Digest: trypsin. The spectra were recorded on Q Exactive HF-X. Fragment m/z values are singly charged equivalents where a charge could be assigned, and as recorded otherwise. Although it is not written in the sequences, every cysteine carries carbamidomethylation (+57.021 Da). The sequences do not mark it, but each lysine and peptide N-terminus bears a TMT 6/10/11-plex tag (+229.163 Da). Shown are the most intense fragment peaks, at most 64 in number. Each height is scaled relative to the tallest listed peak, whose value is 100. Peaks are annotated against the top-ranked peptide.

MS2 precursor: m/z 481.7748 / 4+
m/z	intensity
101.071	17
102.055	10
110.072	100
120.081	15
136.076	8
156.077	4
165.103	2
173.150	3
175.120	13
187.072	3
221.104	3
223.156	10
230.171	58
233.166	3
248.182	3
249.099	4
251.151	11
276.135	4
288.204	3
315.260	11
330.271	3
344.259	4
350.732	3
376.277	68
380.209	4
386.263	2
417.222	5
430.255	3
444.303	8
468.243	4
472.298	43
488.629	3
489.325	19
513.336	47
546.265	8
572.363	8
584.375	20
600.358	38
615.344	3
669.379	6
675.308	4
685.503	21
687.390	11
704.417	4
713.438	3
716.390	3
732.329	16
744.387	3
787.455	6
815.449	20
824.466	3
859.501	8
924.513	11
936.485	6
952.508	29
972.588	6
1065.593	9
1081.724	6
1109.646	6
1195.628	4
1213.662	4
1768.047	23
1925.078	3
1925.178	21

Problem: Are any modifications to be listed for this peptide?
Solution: No reportable modification.

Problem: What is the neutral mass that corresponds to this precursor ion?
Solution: The value is 1923.070 Da, the product of (m/z − 1.00728) and 4.

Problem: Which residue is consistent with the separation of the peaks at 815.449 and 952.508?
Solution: Peak-to-peak difference 137.059; matches histidine (H), residue mass 137.059.

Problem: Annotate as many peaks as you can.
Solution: y(1) +K = 376.277 | y(2) +H = 513.336 | y(3) +A = 584.375 | y(5) +FQ = 859.501 | y(5)++ = 430.255 | y(6) +L = 972.588 | y(7) +H = 1109.646 | b(2) +IE = 472.298 | b(3) +Q = 600.358 | b(4) +S = 687.390 | b(5) +Q = 815.449 | b(6) +H = 952.508 | b(7) +L = 1065.593 | b(4)-H2O = 669.379 | b(6)-NH3++ = 468.243 | b(8)-NH3 = 1195.628 | a(1) = 315.260 | a(2) = 444.303 | a(3) = 572.363 | a(5) = 787.455 | a(6) = 924.513 | int HL-CO = 223.156 | int HL = 251.151 | int FQ = 276.135 | immonium Q = 101.071 | immonium E = 102.055 | immonium H = 110.072 | immonium F = 120.081 | whole tag = 230.171

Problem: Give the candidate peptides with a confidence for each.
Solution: IEQSQHLFQAHK - 99%

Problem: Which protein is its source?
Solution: Arfaptin-1 (ARFIP1, P53367), residues 290 to 301.

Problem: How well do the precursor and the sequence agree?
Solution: Using the theoretical m/z of 481.7756, one obtains an error of -1.6 ppm.